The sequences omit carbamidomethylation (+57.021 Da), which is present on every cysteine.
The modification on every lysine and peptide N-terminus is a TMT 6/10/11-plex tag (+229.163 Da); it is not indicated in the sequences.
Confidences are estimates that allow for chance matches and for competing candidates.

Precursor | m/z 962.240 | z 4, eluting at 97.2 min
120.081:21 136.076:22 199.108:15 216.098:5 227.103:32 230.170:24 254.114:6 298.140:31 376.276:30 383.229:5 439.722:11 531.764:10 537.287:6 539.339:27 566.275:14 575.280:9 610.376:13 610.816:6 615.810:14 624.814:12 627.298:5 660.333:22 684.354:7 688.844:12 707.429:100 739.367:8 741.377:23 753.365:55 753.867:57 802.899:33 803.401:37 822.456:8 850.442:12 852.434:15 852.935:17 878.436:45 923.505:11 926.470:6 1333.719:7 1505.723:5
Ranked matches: {"GYSFGHPSSVAGEVVFNTGLGGYPEALTDPAYK": "99%"}
Modifications: only the fixed ones | Species: Mus musculus | Order taken from the database: G1-S3, P7-S8, F16-Y23, P24-L27
Explained peaks: 120.081 immonium F | 136.076 immonium Y | 199.108 internal-PE-CO | 216.098 internal-NT | 227.103 internal-PE | 230.170 tag ion | 298.140 internal-PEA | 376.276 y1 | 439.722 b6²⁺ | 531.764 b8²⁺ | 537.287 b3 | 539.339 y2 | 566.275 b9-H2O²⁺ | 575.280 b9²⁺ | 610.376 y3 | 615.810 b10-H2O²⁺ | 624.814 b10²⁺ | 627.298 internal-PEALTD | 660.333 b11²⁺ | 684.354 b4 | 688.844 b12²⁺ | 707.429 y4 | 741.377 b5 | 753.365 b13²⁺ | 753.867 b13²⁺ M+1 | 802.899 b14²⁺ | 803.401 b14²⁺ M+1 | 822.456 y5 | 850.442 a6 | 852.434 b15²⁺ | 852.935 b15²⁺ M+1 | 878.436 b6 | 923.505 y6 | 1333.719 y10 | 1505.723 b13

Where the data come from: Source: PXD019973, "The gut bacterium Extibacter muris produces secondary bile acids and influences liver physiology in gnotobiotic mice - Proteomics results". Sample from Mus musculus. Enzyme: trypsin. For these measurements the instrument was Q Exactive HF.